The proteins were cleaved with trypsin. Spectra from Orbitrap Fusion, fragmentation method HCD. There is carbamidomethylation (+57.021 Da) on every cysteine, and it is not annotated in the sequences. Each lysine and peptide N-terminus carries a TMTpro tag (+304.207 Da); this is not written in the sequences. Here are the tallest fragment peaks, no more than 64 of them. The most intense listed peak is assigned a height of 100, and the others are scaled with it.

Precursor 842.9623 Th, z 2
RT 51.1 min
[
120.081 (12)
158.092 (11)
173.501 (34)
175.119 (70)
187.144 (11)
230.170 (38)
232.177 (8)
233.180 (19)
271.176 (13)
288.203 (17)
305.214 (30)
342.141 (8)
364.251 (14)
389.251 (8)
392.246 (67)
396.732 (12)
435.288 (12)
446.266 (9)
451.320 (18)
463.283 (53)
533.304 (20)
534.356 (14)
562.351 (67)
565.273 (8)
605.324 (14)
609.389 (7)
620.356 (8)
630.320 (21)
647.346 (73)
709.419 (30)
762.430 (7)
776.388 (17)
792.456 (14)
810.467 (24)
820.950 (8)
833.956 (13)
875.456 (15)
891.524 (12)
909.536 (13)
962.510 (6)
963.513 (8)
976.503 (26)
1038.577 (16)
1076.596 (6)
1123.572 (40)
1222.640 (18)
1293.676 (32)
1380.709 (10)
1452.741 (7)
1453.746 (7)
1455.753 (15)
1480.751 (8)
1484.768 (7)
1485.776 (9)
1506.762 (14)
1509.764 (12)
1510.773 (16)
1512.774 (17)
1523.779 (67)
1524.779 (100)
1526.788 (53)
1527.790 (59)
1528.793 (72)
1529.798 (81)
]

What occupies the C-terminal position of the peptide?
Arginine (R).

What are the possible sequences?
SAVFTVENGSTIR
Match confidence: high
Could also be: none in contention

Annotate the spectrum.
120.08 -> Imm-F | 158.09 -> y1-NH3+ | 175.12 -> y1+ | 271.18 -> y2-NH3+ | 288.20 -> y2+ | 305.21 -> tag ion | 364.25 -> a1+ | 389.25 -> y3+ | 392.25 -> b1+ | 435.29 -> a2+ | 463.28 -> b2+ | 533.30 -> y5+ | 534.36 -> a3+ | 562.35 -> b3+ | 630.32 -> y6-NH3+ | 647.35 -> y6+ | 709.42 -> b4+ | 776.39 -> y7+ | 792.46 -> b5-H2O+ | 810.47 -> b5+ | 833.96 -> parent-H2O++ | 875.46 -> y8+ | 891.52 -> b6-H2O+ | 909.54 -> b6+ | 976.50 -> y9+ | 1038.58 -> b7+ | 1123.57 -> y10+ | 1222.64 -> y11+ | 1293.68 -> y12+

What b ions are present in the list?
b1, b2, b3, b4, b5, b6 and b7.

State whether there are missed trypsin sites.
Count: 0.